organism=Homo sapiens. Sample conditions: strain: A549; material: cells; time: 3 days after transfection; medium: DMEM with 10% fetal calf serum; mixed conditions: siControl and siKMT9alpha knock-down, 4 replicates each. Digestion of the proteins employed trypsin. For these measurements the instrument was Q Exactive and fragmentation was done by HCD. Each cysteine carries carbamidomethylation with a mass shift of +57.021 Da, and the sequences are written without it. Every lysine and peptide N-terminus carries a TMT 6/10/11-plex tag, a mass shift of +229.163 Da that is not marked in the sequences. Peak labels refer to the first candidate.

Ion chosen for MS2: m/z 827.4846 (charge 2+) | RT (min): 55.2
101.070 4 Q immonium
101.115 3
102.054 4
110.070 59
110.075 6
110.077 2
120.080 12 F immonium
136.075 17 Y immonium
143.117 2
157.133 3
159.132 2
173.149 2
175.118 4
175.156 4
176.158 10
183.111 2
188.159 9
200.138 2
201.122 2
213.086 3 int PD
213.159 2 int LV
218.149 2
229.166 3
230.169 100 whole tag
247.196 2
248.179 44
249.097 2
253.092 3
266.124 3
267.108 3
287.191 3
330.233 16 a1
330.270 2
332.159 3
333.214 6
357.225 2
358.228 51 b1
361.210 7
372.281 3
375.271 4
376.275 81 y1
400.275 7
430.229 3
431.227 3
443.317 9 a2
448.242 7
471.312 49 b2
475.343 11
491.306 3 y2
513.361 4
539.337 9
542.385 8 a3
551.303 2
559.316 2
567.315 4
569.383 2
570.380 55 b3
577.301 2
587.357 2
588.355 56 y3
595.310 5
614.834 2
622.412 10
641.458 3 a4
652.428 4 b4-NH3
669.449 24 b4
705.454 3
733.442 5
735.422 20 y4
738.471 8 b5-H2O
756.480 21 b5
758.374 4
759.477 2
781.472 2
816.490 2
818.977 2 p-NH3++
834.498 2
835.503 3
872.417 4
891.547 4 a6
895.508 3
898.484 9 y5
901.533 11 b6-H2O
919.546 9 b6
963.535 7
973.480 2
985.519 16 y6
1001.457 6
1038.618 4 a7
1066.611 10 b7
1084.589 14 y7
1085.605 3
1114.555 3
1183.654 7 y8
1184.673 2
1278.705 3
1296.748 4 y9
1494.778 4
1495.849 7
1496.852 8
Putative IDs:
1. QLVVSYFPDK (near certain)
Chemical formula: C73[13C]8H126N14[15N]2O20 | Calculated mass: 1652.9543 Da | Backbone bonds with an ion: 9 of 9 | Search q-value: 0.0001 | Protein match: Transmembrane protein 41A (TMEM41A, Q96HV5) | Precursor neutral mass: 1652.955 Da